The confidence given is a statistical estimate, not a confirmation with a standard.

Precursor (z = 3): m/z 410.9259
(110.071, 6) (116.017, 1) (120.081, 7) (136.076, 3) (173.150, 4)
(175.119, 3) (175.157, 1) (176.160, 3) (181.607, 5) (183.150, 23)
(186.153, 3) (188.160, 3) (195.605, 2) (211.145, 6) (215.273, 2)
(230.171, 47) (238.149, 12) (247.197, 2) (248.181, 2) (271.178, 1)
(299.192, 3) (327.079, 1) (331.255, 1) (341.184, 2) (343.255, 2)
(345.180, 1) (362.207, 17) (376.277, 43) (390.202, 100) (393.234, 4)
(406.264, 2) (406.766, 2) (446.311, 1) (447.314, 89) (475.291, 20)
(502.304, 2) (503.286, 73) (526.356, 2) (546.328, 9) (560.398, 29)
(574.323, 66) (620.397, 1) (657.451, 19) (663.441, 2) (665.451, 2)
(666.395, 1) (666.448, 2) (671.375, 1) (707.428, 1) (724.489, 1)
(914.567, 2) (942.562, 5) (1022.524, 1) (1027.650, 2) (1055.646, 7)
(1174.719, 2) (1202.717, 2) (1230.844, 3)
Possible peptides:
1) [TMT6plex]-C[Carbamidomethyl]LAPLAK[TMT6plex] | 0.99
Chemical formula: C50[13C]8H101N11[15N]2O13S
Error: -1.0 ppm
Specificity: one end was not made by the enzyme
What each peak is: 183.150 int. PL-CO; 211.145 int. PL; 230.171 cleaved tag; 362.207 a1; 376.277 y1; 390.202 b1; 447.314 y2; 475.291 a2; 503.286 b2; 546.328 a3; 560.398 y3; 574.323 b3; 657.451 y4; 671.375 b4

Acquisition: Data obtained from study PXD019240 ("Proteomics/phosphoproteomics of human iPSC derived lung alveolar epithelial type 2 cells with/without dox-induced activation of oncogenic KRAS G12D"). Organism(s): Homo sapiens. Conditions of this sample: strain: iPSC line with NKX2-1 GFP and SFTPC tdTomato reporters; material: iPSC-derived alveolar epithelial type 2 cells; genotype: doxycycline-inducible KRAS G12D in AAVS1; extract: whole proteome; tmt mix: doxycycline vs vehicle. Protease for the digest: trypsin. Instrument used: Q Exactive HF-X. Multiply charged fragments may be listed at their singly charged m/z, since the data were charge-deconvoluted.